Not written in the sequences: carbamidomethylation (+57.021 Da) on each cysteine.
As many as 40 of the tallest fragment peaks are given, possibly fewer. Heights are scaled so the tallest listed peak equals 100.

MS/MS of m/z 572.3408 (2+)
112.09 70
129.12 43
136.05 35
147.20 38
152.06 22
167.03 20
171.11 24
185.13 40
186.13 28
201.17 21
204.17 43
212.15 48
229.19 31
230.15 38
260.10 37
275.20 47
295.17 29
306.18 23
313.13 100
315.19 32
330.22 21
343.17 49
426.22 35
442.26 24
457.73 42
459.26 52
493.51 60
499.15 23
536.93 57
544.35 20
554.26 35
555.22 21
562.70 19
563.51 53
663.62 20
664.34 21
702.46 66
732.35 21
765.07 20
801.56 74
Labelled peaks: 147.20: y1 +K, 204.17: y2 +G, 275.20: y3 +A, 459.26: y5 +AL, 702.46: y7 +KD, 801.56: y8 +V, 457.73: y9 2+ +L, 493.51: y10 2+ +A, 536.93: y11 2+ +S, 230.15: b3 +ASA, 343.17: b4 +L, 442.26: b5 +V, 129.12: y1-H2O, 212.15: b3-H2O, 315.19: a4, 563.51: prec-H2O 2+
Match: ASALVKDALAGK [very high]
Molecular formula: C50H90N14O16
Calculated mass: 1142.6659 Da
Precursor error: +1.0 ppm
Explained intensity: 51%

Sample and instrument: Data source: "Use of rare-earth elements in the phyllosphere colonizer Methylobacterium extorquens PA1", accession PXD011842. Sample: Methylorubrum extorquens PA1. Recorded for this sample: strain: PA1; material: bacterial cells. The peptides result from digestion with trypsin. Data were collected with HCD fragmentation on Orbitrap Fusion. Low-resolution MS/MS; allow 0.5 m/z on fragment masses.